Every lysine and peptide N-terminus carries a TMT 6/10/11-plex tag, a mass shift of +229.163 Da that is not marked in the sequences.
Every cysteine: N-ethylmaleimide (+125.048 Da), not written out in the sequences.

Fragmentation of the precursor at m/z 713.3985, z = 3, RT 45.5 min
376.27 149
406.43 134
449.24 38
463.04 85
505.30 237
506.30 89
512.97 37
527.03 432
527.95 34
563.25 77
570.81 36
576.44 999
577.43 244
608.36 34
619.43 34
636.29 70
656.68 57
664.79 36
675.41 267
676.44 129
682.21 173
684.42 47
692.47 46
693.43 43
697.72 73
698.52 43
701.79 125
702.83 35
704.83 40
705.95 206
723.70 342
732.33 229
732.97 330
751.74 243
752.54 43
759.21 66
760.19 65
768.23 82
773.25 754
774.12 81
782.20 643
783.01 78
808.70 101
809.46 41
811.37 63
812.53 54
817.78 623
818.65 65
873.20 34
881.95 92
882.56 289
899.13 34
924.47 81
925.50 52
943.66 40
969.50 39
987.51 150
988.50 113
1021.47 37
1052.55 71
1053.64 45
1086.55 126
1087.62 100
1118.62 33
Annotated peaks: y1 (376.27) | b5++ (406.43) | b6++ (463.04) | y2 (505.30) | y2 isotope (506.30) | b7++ (527.03) | b8++ or y3 (576.44) | y4 (675.41) | y4 isotope (676.44) | b11++ or b4 (682.21) | b12++ (732.33) | b13++ (782.20) | b5 (811.37) | b14++ (817.78) | b15++ (881.95) | b6 (924.47) | b6 isotope (925.50) | y8-H2O (969.50) | y8 (987.51) | y8 isotope (988.50) | b7 (1052.55) | b7 isotope (1053.64) | y9 (1086.55) | y9 isotope (1087.62)
Candidates, best first:
  AHLMEIQVN[Ammonia-loss]GGTVAEK (weak)

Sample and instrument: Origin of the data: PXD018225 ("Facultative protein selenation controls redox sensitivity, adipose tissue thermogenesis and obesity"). Species: Mus musculus. The peptides come from proteins digested with trypsin. These are CID spectra acquired on LTQ Orbitrap Velos. Expect fragment mass errors of up to 0.5 m/z.